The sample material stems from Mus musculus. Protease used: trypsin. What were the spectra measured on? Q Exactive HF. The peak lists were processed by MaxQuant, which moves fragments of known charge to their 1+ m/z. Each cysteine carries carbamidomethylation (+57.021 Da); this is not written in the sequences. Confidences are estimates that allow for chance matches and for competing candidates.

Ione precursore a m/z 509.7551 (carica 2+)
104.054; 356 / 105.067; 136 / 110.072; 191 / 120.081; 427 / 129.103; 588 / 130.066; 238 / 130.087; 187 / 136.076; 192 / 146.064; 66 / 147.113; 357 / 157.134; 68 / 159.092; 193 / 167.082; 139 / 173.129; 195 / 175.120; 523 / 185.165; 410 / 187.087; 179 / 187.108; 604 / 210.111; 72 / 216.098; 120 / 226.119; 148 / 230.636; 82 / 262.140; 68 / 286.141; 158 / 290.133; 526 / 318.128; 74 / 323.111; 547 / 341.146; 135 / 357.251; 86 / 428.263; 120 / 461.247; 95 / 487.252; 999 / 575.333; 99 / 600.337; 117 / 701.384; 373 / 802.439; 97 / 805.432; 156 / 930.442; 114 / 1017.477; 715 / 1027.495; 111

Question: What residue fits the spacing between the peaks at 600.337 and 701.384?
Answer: They sit 101.047 apart, and that matches threonine (T) (residue mass 101.048).

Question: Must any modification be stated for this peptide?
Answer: No modification to report.

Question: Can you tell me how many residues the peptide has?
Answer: It has 8 residues.

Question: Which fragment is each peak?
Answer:
- 104.05: immonium M
- 129.10: y1-H2O+
- 130.09: y1-NH3+
- 147.11: y1+
- 159.09: immonium W
- 262.14: y2+
- 290.13: a2+
- 318.13: b2+
- 341.15: internal PQD
- 487.25: y4+
- 600.34: y5+
- 701.38: y6+

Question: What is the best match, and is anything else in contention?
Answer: MWTLPQDK
Match confidence: very high, 99%
Other candidates: none

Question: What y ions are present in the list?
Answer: y1, y2, y4, y5 and y6.

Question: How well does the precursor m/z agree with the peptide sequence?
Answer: Theory gives m/z 509.7550; the error is then +0.3 ppm.

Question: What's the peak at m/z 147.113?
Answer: Ion y1+ is the peak at m/z 147.113: the last residue (K), charge 1+.

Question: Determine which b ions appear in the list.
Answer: b2.